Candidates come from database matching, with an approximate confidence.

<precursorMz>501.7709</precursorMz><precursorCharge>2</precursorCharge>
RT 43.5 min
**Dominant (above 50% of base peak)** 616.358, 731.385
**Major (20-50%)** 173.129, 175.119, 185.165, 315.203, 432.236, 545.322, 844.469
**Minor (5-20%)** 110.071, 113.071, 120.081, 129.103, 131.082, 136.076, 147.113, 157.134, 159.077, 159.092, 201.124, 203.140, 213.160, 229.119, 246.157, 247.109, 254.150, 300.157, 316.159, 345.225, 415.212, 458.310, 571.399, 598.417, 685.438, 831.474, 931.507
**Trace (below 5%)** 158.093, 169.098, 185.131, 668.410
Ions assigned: y1 at 175.119, y2 at 246.157, y3 at 432.236, y4 at 545.322, y5 at 616.358, y6 at 731.385, y7 at 844.469, y8 at 931.507, b2 at 159.077, y1-17 at 158.093, y3-17 at 415.212, b3-18 at 254.150, a2 at 131.082, int(SI-28) at 173.129, int(SI) at 201.124, int(ID) at 229.119, int(IDA) at 300.157, W immonium at 159.092
Suggested sequence: ASIDALWAR (confidence 99%)
Calculated mass: 1001.5294 Da
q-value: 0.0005

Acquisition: Organism(s): Triticum aestivum. Protoplasts harvested 16 h after transfection, lysed, immunoprecipitated on beads, glycine elution; SDS lysis, overnight trypsin digestion, C18 desalting; nanoLC (Easy nLC) Q Exactive LC-MS/MS, data-dependent acquisition. Sample conditions: material: protoplasts; genotype: transient expression of TaSGT1-GFP; treatment: bait TaSGT1-GFP; time: 16 h after transfection; extract: immunoprecipitation eluate. Proteins were proteolysed with trypsin. Precursors were fragmented using HCD.